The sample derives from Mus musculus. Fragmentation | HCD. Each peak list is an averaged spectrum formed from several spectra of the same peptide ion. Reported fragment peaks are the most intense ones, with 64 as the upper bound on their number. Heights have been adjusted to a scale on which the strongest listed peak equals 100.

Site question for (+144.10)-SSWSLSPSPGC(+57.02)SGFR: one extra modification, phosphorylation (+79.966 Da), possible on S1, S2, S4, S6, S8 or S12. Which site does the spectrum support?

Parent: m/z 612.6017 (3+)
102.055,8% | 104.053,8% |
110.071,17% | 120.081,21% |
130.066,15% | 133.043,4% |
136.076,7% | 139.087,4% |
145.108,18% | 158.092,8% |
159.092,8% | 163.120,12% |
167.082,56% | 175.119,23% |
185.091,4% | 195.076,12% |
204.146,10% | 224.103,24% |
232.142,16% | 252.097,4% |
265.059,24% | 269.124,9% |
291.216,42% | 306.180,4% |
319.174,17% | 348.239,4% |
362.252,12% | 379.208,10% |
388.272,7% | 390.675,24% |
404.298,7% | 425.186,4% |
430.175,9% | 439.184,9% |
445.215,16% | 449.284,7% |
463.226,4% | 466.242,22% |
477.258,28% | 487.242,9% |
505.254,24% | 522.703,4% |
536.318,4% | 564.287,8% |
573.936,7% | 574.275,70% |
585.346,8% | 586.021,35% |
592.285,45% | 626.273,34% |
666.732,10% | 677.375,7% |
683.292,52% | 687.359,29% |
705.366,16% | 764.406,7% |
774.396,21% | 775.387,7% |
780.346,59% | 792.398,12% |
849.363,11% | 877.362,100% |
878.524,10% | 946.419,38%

The answer is S8, corresponding to (+144.10)-SSWSLSPS(+79.97)PGC(+57.02)SGFR. The observation of y9(2+) at 522.703 and b6 at 792.398 is consistent with S8 and inconsistent with S6. The assignment to S8 agrees with b4 at 592.285, b5 at 705.366 and b6 at 792.398, while the assignment to S4 does not. Ion evidence (y5 at 626.273, y6 at 683.292 and y7 at 780.346) fits S8, not S12.

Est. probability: 99%
Fragment assignments: {"imm(F)": 120.081, "imm(C(cam))": 133.043, "intact tag": 145.108, "y1-17": 158.092, "imm(W)": 159.092, "int SP-18": 167.082, "y1": 175.119, "int SP": 185.091, "a1": 204.146, "b1": 232.142, "int PS(+79.97)": 265.059, "b2": 319.174, "y3": 379.208, "y7(2+)": 390.675, "y8-98(2+)": 425.186, "y4": 466.242, "a3": 477.258, "b3-18": 487.242, "b3": 505.254, "y9(2+)": 522.703, "a4": 564.287, "b4-18": 574.275, "b4": 592.285, "y5": 626.273, "a5": 677.375, "y6": 683.292, "b5-18": 687.359, "b5": 705.366, "a6": 764.406, "b6-18": 774.396, "b6-18 iso1": 775.387, "y7": 780.346, "b6": 792.398, "y8-98": 849.363, "y9-98": 946.419}